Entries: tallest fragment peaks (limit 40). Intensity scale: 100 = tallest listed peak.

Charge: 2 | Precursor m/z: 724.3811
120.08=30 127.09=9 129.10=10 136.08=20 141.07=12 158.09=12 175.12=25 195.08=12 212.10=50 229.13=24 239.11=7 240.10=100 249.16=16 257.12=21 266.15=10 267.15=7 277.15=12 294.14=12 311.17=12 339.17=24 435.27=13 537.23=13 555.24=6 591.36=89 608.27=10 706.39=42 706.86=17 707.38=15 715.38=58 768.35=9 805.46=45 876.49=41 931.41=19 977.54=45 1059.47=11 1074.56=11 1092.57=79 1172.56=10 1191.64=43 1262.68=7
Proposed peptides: unidentified
Neutral mass: 1446.748 Da

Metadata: The sample derives from Homo sapiens. The enzyme used for digestion was trypsin. Fragmentation was carried out by HCD, with Q Exactive as the instrument.